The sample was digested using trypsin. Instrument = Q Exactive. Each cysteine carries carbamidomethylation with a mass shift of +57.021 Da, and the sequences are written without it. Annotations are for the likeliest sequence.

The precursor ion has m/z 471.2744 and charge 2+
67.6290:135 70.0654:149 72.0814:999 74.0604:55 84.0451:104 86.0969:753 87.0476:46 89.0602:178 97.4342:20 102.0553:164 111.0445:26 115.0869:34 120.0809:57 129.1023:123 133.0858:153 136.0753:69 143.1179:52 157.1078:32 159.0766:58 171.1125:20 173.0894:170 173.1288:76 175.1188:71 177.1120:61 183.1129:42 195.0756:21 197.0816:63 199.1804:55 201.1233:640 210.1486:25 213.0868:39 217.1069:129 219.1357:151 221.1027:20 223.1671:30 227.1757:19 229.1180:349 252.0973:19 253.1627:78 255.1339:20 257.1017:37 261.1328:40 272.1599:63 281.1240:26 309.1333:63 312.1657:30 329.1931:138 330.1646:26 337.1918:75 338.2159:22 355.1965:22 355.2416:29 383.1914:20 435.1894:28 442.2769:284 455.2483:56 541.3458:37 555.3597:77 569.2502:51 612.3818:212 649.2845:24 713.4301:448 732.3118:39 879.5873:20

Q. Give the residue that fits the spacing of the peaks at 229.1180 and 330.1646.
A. Gap of 101.0466 observed, consistent with residue mass 101.0477 for threonine (T).

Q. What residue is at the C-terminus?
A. Glycine (G).

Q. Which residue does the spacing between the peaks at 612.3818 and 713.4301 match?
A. Subtraction gives 101.0483, which matches the residue mass of threonine (T) (101.0477).

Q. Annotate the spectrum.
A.
| m/z | ion |
|---|---|
| 173.0894 | y2 +PG |
| 329.1931 | y3 +R |
| 442.2769 | y4 +I |
| 555.3597 | y5 +I |
| 612.3818 | y6 +G |
| 713.4301 | y7 +T |
| 229.1180 | b2 +VE |
| 330.1646 | b3 +T |
| 312.1657 | y3-NH3 |
| 201.1233 | a2 |
| 143.1179 | GI-CO internal |
| 159.0766 | TG internal |
| 171.1125 | GI internal |
| 199.1804 | II-CO internal |
| 227.1757 | II internal |
| 272.1599 | TGI internal |
| 70.0654 | P immonium |
| 72.0814 | V immonium |
| 74.0604 | T immonium |
| 84.0451 | E-H2O immonium |
| 86.0969 | L/I immonium |
| 102.0553 | E immonium |

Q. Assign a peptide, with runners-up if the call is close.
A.
  VETGIIRPG, 0.99